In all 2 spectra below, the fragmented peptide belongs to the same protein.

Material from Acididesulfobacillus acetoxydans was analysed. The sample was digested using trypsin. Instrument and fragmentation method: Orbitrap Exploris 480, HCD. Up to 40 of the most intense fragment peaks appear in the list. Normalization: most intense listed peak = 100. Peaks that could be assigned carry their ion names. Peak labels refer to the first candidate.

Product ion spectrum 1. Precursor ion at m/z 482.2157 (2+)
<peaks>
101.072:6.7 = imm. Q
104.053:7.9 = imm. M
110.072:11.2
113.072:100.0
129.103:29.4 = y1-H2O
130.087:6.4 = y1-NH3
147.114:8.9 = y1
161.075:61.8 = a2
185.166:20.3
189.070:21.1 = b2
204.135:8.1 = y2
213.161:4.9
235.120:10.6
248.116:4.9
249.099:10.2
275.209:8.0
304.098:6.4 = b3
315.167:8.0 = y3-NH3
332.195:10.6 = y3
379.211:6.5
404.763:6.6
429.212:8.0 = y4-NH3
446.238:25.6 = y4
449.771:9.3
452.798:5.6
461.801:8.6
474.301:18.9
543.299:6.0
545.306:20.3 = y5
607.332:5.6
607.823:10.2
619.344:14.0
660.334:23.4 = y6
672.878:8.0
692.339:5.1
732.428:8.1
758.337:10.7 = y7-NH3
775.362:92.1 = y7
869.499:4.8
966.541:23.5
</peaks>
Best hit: GMDDVNQGK
Assignment confidence: firm, 99%
Competing matches: none

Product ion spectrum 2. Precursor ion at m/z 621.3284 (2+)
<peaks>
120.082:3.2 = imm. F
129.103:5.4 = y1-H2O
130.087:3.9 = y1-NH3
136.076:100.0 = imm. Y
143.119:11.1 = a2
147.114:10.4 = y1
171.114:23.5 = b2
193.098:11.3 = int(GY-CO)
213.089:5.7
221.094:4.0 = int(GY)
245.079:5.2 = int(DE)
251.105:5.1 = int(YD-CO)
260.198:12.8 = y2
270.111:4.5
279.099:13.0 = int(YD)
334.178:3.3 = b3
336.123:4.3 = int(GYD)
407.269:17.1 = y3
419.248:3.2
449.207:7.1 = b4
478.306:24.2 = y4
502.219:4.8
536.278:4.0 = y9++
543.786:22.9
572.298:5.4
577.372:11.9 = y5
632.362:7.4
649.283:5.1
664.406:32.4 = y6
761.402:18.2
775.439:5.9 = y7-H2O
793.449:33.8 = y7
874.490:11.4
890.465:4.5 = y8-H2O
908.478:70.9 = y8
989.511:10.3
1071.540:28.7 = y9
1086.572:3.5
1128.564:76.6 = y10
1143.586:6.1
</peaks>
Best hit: LGYDESVAFLK
Assignment confidence: firm, 99%
Competing matches: none
Likely also present: VGPDLENVIMR [z=2] - y3 at 419.248, y5 at 632.362, y6 at 761.402, y7 at 874.490, y8 at 989.511, y9 at 1086.572, y10 at 1143.586

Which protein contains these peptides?
Heme-binding protein A (DEACI_0294, A0A8S0W1P5).

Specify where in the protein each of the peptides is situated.
GMDDVNQGK (170-178), LGYDESVAFLK (279-289).

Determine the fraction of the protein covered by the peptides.
Residues covered: 20; residues in the protein: 574; coverage: 3%.